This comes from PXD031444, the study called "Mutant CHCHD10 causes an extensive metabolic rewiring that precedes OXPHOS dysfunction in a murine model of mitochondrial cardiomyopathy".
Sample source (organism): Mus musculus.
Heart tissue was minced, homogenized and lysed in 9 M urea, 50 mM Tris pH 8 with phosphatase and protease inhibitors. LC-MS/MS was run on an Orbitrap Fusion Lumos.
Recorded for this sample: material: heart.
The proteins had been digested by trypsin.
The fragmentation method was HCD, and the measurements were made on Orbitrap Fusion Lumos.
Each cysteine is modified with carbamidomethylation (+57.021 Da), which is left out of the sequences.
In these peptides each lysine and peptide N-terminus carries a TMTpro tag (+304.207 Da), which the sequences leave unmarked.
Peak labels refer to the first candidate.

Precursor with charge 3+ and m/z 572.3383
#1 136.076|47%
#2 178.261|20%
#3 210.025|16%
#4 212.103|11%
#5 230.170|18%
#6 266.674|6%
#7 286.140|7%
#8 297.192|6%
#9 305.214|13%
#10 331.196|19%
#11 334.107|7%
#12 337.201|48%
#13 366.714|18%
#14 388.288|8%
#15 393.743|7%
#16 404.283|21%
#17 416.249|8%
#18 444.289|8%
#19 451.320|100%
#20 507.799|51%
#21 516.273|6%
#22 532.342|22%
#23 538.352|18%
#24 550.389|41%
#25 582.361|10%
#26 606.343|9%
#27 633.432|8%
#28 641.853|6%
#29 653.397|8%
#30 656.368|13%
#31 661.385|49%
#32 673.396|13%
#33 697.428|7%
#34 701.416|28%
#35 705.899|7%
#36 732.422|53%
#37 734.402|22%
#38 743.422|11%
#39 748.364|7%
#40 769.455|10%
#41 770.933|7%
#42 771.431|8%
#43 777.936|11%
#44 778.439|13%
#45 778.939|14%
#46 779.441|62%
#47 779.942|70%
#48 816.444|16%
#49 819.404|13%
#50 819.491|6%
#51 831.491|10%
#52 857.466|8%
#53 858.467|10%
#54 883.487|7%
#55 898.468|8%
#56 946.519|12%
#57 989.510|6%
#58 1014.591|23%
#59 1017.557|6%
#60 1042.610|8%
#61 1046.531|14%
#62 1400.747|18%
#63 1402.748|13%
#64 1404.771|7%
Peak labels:
m/z 136.076: imm Y
m/z 305.214: whole tag
m/z 337.201: b3^2
m/z 393.743: b4^2
m/z 451.320: y1
m/z 507.799: b6^2
m/z 538.352: y2
m/z 656.368: b3-NH3
m/z 673.396: b3
m/z 701.416: y3
m/z 769.455: b4-NH3
m/z 816.444: y4
m/z 1014.591: b6
m/z 1042.610: y6
Likeliest peptide: RPDLIDYSK - 0.99
Modified residues: only the fixed ones; Calculated mass: 1713.9911 Da; Bonds covered: 6 of 8; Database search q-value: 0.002; Taxon: Mus musculus; Cleavage: one end was not made by the enzyme; Order not fixed by the main ion series: R1-D3